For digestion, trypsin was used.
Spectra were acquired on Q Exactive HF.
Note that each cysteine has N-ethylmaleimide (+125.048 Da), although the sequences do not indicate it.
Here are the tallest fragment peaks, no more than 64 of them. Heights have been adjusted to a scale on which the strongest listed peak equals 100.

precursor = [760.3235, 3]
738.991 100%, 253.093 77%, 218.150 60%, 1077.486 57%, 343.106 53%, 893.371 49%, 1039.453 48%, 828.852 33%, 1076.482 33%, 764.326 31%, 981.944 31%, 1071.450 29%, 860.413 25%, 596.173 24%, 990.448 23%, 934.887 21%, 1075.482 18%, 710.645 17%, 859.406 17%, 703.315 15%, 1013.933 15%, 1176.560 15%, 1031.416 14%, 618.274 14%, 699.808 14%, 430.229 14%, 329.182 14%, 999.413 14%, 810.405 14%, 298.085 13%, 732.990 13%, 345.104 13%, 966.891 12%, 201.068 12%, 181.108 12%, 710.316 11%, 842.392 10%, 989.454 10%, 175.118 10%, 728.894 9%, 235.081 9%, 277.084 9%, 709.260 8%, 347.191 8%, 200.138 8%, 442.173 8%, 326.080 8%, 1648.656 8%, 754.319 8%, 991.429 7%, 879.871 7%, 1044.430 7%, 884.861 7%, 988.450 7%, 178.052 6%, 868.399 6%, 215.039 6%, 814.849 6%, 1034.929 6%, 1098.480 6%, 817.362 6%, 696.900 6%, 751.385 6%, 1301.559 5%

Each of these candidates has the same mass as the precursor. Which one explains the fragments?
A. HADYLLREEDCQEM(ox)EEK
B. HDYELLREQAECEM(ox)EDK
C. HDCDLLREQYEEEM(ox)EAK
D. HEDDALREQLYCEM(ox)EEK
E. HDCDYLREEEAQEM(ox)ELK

HDCDLLREQYEEEM(ox)EAK, labeled C.

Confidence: 99%
Fragment assignments: 200.138 (y2-H2O) | 218.150 (y2) | 235.081 (b2-H2O) | 253.093 (b2) | 329.182 (y3-H2O) | 347.191 (y3) | 430.229 (y4-CH4SO) | 596.173 (b4) | 618.274 (b9^2) | 699.808 (b10^2) | 709.260 (b5) | 738.991 (prec-CH4SO^3) | 754.319 (prec-H2O^3) | 764.326 (b11^2) | 828.852 (b12^2) | 842.392 (y13^2) | 884.861 (b13-NH3^2) | 893.371 (b13^2) | 966.891 (b14^2) | 981.944 (y15-CH4SO^2) | 1013.933 (y15^2) | 1031.416 (b15^2) | 1039.453 (y16-CH4SO^2) | 1044.430 (y8) | 1071.450 (y16^2)
Likely interfering peptide: CNVSEGVAQCTR/2 at m/z 758.83, with 175.118 (y1) | 343.106 (b2) | 442.173 (b3) | 703.315 (y5) | 859.406 (y7) | 988.450 (y8) | 1075.482 (y9)